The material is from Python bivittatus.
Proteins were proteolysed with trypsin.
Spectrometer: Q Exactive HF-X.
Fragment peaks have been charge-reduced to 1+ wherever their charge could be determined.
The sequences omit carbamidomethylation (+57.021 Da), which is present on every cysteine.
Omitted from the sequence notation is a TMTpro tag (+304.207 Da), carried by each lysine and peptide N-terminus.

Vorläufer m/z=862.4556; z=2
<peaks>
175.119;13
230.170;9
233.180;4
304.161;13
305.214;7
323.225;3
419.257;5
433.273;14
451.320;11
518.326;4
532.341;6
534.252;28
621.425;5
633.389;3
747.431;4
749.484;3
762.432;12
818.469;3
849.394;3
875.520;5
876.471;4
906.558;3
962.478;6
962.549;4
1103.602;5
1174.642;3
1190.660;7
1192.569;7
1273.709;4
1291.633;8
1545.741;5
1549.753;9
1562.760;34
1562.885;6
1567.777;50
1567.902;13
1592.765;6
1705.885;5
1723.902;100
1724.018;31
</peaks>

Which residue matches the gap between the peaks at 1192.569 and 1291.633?
The spacing of 99.064 matches valine (V), whose residue mass is 99.068.

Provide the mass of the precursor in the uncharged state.
A neutral mass of 1722.897 Da follows from (m/z − 1.00728) × 2.

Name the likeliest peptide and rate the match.
QVTELSIDTEER (99%)

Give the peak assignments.
175.119 -> y_1 | 304.161 -> y_2 | 305.214 -> tag ion | 433.273 -> b_1 | 532.341 -> b_2 | 534.252 -> y_4 | 633.389 -> b_3 | 762.432 -> b_4 | 849.394 -> y_7 | 875.520 -> b_5 | 962.478 -> y_8 | 962.549 -> b_6 | 1190.660 -> b_8 | 1192.569 -> y_10 | 1291.633 -> y_11 | 1723.902 -> precursor

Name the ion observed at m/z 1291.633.
At m/z 1291.633: y_11, corresponding to the last 11 residues (VTELSIDTEER), charge 1+.

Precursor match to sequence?
The error is +0.3 ppm relative to the theoretical m/z of 862.4553.

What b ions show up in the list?
b1, b2, b3, b4, b5, b6 and b8.

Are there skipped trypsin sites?
None present.